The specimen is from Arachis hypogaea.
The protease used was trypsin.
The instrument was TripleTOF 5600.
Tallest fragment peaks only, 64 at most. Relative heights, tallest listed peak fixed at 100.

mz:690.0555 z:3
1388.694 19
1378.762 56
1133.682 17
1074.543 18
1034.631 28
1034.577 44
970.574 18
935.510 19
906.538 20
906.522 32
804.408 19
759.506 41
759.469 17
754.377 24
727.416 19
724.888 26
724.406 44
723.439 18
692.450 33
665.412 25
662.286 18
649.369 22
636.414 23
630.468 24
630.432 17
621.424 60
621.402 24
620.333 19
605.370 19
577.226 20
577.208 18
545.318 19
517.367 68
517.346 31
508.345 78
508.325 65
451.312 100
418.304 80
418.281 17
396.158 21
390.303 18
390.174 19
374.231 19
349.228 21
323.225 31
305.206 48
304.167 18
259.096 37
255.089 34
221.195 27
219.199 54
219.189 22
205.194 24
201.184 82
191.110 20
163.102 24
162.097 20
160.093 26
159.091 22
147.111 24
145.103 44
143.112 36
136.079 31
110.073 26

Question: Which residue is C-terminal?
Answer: K = lysine.

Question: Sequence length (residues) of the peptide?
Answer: Residue count: 14.

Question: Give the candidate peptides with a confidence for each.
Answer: [+304.2054]-IVLEM[+15.9949]AGVENALGK[+304.2054]
Estimated confidence: firm
Also possible: n/a

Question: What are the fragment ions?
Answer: a1 = 390.303, b1 = 418.304, y1 = 451.312, y2 = 508.345, b2 = 517.367, y3 = 621.424, y4 = 692.450, b4 = 759.506, b5 = 906.522, b7 = 1034.577, y7 = 1034.631

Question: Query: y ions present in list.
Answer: y1, y2, y3, y4 and y7.